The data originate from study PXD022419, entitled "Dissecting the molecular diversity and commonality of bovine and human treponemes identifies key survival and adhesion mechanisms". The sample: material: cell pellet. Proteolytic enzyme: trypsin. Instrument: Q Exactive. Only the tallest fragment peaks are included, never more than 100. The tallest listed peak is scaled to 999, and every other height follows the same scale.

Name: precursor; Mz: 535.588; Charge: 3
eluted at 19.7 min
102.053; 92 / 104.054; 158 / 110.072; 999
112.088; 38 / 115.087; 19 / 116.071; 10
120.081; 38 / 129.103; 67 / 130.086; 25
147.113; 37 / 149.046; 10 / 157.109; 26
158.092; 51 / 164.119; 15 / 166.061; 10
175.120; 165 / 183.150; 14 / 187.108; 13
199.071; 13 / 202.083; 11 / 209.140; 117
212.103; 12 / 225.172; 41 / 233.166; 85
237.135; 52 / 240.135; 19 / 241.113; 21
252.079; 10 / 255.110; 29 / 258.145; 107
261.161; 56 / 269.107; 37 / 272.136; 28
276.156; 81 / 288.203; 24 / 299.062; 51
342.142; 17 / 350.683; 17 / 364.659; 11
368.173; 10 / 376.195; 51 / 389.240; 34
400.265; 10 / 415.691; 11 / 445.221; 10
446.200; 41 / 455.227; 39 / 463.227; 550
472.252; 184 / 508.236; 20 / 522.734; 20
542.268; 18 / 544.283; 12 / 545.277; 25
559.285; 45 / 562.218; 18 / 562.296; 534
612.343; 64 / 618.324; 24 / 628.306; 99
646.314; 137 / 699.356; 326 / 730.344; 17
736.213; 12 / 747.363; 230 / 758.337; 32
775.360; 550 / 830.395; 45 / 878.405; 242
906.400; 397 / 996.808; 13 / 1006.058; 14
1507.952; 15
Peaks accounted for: 175.120: y1, 376.195: y3, 463.227: y4, 562.296: y5, 699.356: y6, 830.395: y7, 472.252: b4, 559.285: b5, 646.314: b6, 775.360: b7, 906.400: b8, 157.109: y1-H2O, 158.092: y1-NH3, 272.136: y2-NH3, 445.221: y4-H2O, 446.200: y4-NH3, 544.283: y5-H2O, 455.227: b4-NH3, 628.306: b6-H2O, 758.337: b7-NH3, 618.324: a6, 747.363: a7, 878.405: a8, 187.108: int(VS), 202.083: int(SN), 209.140: int(HV-CO), 237.135: int(HV), 241.113: int(MH-CO), 269.107: int(MH), 104.054: imm(M), 110.072: imm(H), 112.088: imm(R-NH3)
Potential peptides:
* RLSDSSEMHVSSNR (secure, 99%)
Formula: C62H105N23O25S; Calculated monoisotopic mass: 1603.7373 Da; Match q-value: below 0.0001; Protein: DUF4878 domain-containing protein (HMPREF9195_01816, A0AA87TED2); Protein positions: 153-166; Neutral mass: 1603.742 Da